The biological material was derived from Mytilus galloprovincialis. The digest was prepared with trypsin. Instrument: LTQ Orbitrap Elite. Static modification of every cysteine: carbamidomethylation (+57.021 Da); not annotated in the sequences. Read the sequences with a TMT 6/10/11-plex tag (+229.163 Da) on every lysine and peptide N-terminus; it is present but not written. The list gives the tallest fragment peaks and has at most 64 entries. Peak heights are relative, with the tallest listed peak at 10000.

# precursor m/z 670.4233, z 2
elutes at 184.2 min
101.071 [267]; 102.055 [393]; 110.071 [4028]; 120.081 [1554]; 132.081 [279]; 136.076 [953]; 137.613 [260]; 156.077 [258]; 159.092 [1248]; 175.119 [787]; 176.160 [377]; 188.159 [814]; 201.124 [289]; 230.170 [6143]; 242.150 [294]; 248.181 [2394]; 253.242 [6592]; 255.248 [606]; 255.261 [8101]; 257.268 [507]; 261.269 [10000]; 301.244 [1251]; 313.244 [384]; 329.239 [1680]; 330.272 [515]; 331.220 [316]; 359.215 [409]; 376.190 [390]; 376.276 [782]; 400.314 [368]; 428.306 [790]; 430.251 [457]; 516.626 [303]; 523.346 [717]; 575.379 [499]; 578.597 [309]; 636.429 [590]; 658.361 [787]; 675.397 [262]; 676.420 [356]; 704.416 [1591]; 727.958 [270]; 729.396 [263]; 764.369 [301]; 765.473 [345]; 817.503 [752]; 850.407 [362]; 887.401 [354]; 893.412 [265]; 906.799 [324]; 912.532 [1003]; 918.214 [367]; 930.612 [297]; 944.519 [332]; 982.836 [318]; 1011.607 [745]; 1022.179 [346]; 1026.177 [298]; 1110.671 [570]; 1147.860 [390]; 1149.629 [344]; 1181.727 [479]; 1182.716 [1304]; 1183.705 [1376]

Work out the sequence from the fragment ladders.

The precursor ion (m/z 670.4233, charge 2+) has a neutral mass of 1338.832 Da.

y series read C-terminus first; origin at water plus a proton (19.018):
y1 376.276: +357.258 = K(+229.16)
y2 523.346: +147.070 = F
y3 636.429: +113.083 = L/I
y4 765.473: +129.044 = E
y5 912.532: +147.059 = F
y6 1011.607: +99.075 = V
End of the y ladder to MH+: 328.23 = V with the terminal +229.16

In the b series, reading runs from the N-terminus and begins at a proton (1.007):
b1 329.239: +328.232 = V with the terminal +229.16
b2 428.306: +99.067 = V
b3 575.379: +147.073 = F
b4 704.416: +129.037 = E
b5 817.503: +113.087 = L/I
Between the last b ion and the whole peptide (MH+ - H2O): 504.33 = maybe F + K(+229.16); order not shown

Assigned peptide VVFELFK, theoretical mass 1338.832 Da. The masses do not tell L from I, so that choice is not read from the ladders.

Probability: 99%
Labelled peaks:
- 102.055: Imm-E
- 120.081: Imm-F
- 230.170: whole tag
- 301.244: a1
- 329.239: b1
- 376.276: y1
- 400.314: a2
- 428.306: b2
- 523.346: y2
- 575.379: b3
- 636.429: y3
- 676.420: a4
- 704.416: b4
- 765.473: y4
- 817.503: b5
- 912.532: y5
- 1011.607: y6